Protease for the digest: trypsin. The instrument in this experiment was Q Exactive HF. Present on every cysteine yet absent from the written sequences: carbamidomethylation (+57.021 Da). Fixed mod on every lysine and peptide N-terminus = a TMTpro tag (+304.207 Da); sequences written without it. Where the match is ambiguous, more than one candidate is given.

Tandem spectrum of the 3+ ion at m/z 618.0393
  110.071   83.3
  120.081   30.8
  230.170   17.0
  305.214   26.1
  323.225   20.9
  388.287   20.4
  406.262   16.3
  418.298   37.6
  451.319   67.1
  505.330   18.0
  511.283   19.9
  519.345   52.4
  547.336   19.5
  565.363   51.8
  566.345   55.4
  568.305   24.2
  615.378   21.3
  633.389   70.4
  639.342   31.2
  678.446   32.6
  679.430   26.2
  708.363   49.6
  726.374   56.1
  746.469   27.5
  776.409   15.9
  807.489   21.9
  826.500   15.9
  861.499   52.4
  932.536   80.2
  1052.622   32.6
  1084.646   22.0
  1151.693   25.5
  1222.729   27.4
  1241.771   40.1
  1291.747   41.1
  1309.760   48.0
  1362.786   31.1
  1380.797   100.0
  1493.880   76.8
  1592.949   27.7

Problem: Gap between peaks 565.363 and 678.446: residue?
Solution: Observed difference: 113.083. Matching residue: leucine or isoleucine (L/I). Residue mass: 113.084.

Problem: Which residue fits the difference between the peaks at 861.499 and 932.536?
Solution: The difference is 71.037, which corresponds to alanine (A), residue mass 71.037.

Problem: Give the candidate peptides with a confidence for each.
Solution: ISQLDALELNK
Probability correct: 99%
Also possible: n/a

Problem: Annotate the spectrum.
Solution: 305.214 [whole tag]; 418.298 [b_1]; 451.319 [y_1]; 505.330 [b_2]; 565.363 [y_2]; 615.378 [b_3-18]; 633.389 [b_3]; 678.446 [y_3]; 746.469 [b_4]; 807.489 [y_4]; 861.499 [b_5]; 932.536 [b_6]

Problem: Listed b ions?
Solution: b1, b2, b3, b4, b5 and b6.